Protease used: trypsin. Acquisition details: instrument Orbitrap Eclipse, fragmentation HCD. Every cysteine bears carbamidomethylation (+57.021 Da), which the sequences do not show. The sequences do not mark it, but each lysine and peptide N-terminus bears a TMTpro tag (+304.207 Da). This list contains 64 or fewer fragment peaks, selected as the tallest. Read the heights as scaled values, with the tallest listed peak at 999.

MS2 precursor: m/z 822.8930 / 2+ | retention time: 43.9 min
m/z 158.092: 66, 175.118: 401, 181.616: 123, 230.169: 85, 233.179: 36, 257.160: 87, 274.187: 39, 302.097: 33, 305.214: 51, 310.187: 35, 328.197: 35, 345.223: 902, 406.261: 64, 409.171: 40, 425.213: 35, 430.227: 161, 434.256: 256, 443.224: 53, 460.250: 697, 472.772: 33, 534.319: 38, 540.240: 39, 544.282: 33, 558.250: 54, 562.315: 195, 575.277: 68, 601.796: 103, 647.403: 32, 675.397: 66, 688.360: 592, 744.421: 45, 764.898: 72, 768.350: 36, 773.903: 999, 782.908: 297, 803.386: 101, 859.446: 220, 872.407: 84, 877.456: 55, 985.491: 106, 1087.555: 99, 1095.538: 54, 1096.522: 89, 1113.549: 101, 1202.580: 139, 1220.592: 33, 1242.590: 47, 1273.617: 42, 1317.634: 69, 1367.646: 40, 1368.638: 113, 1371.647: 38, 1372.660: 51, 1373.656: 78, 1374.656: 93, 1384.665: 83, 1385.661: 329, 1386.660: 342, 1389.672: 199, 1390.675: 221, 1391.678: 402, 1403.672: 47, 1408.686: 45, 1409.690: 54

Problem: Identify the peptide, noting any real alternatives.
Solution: EQIS(ph)DIDDAVR 0.99

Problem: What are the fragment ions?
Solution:
158.092  y1-NH3
175.118  y1
257.160  y2-NH3
274.187  y2
302.097  internal DDA
305.214  cleaved tag
328.197  y3-NH3
345.223  y3
406.261  a1
434.256  b1
443.224  y4-NH3
460.250  y4
534.319  a2
558.250  y5-NH3
562.315  b2
575.277  y5
647.403  a3
675.397  b3
688.360  y6
744.421  b4-H3PO4
773.903  prec-H3PO4(2+)
803.386  y7
859.446  b5-H3PO4
872.407  y8-H3PO4
985.491  y9-H3PO4
1087.555  b7-H3PO4
1113.549  y10-H3PO4
1202.580  b8-H3PO4
1273.617  b9-H3PO4

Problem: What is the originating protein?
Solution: Activated RNA polymerase II transcriptional coactivator p15 (SUB1, P53999), residues 115 to 125.

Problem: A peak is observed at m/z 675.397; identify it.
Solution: The ion b3 gives the peak at m/z 675.397; it corresponds to the first 3 residues (EQI), charge 1+.